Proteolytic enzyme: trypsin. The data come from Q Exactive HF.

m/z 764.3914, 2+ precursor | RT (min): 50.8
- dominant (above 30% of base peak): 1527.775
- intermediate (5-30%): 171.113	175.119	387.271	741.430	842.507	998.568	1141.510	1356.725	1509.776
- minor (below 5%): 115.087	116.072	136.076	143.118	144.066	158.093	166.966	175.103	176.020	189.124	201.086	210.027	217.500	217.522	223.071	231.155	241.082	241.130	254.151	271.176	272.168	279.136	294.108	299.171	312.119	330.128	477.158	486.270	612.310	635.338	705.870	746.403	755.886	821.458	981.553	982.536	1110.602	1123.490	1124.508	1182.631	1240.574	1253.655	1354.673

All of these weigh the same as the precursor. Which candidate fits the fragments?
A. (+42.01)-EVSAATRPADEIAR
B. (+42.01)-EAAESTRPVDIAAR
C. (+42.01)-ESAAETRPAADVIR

The answer is (+42.01)-ESAAETRPAADVIR, option C.

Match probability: 0.85
Marked peaks: 144.066 [a1], 158.093 [y1-NH3], 175.119 [y1], 241.082 [b2-H2O], 271.176 [y2-NH3], 312.119 [b3-H2O], 330.128 [b3], 387.271 [y3], 635.338 [y12++], 741.430 [y7], 755.886 [parent-NH3++], 981.553 [y9-NH3], 998.568 [y9], 1110.602 [y10-NH3], 1123.490 [b11-H2O], 1141.510 [b11], 1240.574 [b12], 1356.725 [y13], 1527.775 [parent]